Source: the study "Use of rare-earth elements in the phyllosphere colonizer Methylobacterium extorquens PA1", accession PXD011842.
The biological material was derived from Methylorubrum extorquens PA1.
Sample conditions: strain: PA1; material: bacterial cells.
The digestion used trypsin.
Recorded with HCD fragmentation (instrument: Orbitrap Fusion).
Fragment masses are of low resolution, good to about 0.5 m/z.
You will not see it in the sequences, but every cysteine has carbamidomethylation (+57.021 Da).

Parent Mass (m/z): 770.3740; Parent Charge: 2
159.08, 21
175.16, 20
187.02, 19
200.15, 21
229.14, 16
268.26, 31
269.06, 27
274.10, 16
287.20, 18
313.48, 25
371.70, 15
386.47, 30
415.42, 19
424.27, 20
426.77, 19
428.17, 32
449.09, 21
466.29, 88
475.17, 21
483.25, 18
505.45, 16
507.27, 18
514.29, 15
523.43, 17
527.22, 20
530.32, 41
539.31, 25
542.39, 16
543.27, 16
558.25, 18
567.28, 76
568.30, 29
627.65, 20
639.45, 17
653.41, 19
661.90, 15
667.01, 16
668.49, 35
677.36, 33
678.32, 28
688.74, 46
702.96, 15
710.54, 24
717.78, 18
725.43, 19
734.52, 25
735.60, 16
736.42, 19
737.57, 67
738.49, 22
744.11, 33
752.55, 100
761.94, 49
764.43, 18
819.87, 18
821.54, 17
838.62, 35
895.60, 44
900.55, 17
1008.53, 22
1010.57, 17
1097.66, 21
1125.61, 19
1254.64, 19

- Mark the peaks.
  y1 = 175.16; y4 = 466.29; y5 = 567.28; y7 = 737.57; y8 = 838.62; y9 = 895.60; y10 = 1010.57; y11 = 1125.61; y12 = 1254.64; y13^2+ = 677.36; b2 = 187.02; b4 = 415.42; b5 = 530.32; y8-NH3 = 821.54; b3-H2O = 268.26; a2 = 159.08; y5 isotope = 568.30; y7 isotope = 738.49

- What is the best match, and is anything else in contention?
  VSVEDDGTGITPGHR
Chance of being right: 0.99

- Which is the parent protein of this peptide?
  Oxygen sensor histidine kinase NreB (KEC54_25600, A0AAX3WDS9), residues 435 to 449; number of other genes with the same peptide: 2.